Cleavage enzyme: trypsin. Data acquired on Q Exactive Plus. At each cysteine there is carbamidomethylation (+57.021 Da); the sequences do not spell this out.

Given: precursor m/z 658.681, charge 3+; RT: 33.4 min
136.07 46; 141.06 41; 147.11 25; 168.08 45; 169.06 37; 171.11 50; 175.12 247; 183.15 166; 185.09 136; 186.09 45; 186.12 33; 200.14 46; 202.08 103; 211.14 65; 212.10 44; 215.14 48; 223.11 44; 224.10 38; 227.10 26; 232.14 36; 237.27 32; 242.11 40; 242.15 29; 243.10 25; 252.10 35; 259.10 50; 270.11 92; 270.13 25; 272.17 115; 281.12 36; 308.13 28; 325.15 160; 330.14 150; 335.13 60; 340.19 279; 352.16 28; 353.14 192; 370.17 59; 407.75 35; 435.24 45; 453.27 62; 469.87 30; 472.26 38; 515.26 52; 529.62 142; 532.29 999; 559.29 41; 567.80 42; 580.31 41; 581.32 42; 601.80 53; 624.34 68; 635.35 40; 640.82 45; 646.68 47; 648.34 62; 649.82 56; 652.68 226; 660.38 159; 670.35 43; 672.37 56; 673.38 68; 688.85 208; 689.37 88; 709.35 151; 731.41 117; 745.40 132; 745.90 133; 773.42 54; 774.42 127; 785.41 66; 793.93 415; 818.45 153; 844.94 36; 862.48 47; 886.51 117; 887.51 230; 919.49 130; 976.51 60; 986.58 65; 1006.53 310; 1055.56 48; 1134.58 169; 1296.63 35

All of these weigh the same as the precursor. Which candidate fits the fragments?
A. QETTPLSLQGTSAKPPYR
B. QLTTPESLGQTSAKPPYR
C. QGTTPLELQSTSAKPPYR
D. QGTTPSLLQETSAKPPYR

Select C (QGTTPLELQSTSAKPPYR). The number of matched b and y ions is 10 for A, 10 for B, 16 for C and 11 for D.

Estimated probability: 99%
Identified fragments: imm Y 136.07, b2-H2O 168.08, b2-NH3 169.06, y1 175.12, int PL-CO 183.15, b2 186.09, int AK 200.14, int PL 211.14, int LQ 242.15, b3-NH3 270.11, int PLE 340.19, b4-H2O 370.17, y3 435.24, int PLEL 453.27, y4-NH3 515.26, y4 532.29, y10-NH3++ 559.29, y10++ 567.80, b6-H2O 580.31, y11++ 624.34, precursor-H2O+++ 652.68, y5 660.38, y12++ 688.85, b7-H2O 709.35, y6 731.41, y13++ 745.40, y13++ iso1 745.90, y14-NH3++ 785.41, y14++ 793.93, y7 818.45, y8 919.49, y9 1006.53, b10 1055.56, y10 1134.58, b13-H2O 1296.63